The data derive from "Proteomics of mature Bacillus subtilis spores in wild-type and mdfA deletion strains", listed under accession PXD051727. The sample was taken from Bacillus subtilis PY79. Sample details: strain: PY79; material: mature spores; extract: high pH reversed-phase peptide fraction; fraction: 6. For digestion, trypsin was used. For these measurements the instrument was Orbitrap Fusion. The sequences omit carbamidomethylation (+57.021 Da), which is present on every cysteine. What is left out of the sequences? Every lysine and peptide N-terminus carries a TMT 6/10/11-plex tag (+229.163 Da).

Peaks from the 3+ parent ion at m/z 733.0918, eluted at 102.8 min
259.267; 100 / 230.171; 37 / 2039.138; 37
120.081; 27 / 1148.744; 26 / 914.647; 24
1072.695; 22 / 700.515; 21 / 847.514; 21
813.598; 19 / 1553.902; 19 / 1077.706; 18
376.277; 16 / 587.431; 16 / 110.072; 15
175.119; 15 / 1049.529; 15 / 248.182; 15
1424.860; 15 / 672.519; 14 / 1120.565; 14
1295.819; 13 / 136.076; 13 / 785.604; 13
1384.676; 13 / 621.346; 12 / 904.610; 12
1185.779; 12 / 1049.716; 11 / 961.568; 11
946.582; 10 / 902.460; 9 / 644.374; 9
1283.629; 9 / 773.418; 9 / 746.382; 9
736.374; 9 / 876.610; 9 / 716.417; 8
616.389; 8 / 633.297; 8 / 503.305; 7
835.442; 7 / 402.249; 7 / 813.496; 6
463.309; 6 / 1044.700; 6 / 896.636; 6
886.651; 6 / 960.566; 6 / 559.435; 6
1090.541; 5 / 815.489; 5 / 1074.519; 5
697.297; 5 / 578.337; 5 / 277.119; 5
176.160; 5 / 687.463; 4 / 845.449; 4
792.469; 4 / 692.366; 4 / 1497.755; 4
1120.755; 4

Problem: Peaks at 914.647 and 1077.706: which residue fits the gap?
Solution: Observed 163.059, residue mass 163.063, matched to tyrosine (Y).

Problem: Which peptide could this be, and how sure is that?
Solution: KLITYAFEELELNR
Reliability: 0.99

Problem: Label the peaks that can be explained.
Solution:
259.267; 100 unknown / 230.171; 37 tag ion / 2039.138; 37 unknown
120.081; 27 Imm-F / 1148.744; 26 b6 / 914.647; 24 b4
1072.695; 22 unknown / 700.515; 21 b2 / 847.514; 21 unknown
813.598; 19 b3 / 1553.902; 19 b9 / 1077.706; 18 b5
376.277; 16 unknown / 587.431; 16 b1 / 110.072; 15 unknown
175.119; 15 y1 / 1049.529; 15 y8 / 248.182; 15 unknown
1424.860; 15 b8 / 672.519; 14 a2 / 1120.565; 14 y9
1295.819; 13 b7 / 136.076; 13 Imm-Y / 785.604; 13 a3
1384.676; 13 y11 / 621.346; 12 unknown / 904.610; 12 unknown
1185.779; 12 unknown / 1049.716; 11 a5 / 961.568; 11 unknown
946.582; 10 unknown / 902.460; 9 y7 / 644.374; 9 y5
1283.629; 9 y10 / 773.418; 9 y6 / 746.382; 9 unknown
736.374; 9 unknown / 876.610; 9 unknown / 716.417; 8 unknown
616.389; 8 unknown / 633.297; 8 unknown / 503.305; 7 unknown
835.442; 7 unknown / 402.249; 7 y3 / 813.496; 6 unknown
463.309; 6 unknown / 1044.700; 6 unknown / 896.636; 6 b4-18
886.651; 6 a4 / 960.566; 6 unknown / 559.435; 6 a1
1090.541; 5 unknown / 815.489; 5 unknown / 1074.519; 5 unknown
697.297; 5 unknown / 578.337; 5 unknown / 277.119; 5 int(FE)
176.160; 5 unknown / 687.463; 4 unknown / 845.449; 4 unknown
792.469; 4 unknown / 692.366; 4 unknown / 1497.755; 4 y12
1120.755; 4 a6

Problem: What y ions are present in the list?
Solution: y1, y3, y5, y6, y7, y8, y9, y10, y11 and y12.